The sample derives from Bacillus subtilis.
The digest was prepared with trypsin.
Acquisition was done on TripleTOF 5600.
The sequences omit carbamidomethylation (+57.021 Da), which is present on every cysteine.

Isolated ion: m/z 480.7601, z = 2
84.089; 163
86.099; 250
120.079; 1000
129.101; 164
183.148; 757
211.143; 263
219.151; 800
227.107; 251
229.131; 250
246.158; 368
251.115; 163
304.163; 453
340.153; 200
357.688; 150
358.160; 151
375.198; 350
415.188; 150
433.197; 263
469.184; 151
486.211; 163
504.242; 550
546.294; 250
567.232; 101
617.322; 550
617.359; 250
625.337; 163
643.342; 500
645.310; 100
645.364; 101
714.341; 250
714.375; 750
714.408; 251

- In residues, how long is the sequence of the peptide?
  Peptide length = 8 residues.

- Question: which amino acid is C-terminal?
  The residue is alanine (A).

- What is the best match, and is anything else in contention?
  FVPIEERA
Assignment confidence: 99%

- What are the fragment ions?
  86.099 immonium L/I; 120.079 immonium F; 183.148 int(PI-CO); 211.143 int(PI); 219.151 a2; 229.131 b2-H2O; 246.158 y2; 357.688 y6++; 375.198 y3; 504.242 y4; 617.322 y5; 714.375 y6

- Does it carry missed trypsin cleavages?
  Yes; the enzyme missed 1, after R7.

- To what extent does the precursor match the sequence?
  The error is -2.1 ppm relative to the theoretical m/z of 480.7611.

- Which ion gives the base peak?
  m/z 120.079: immonium F, the immonium ion of phenylalanine.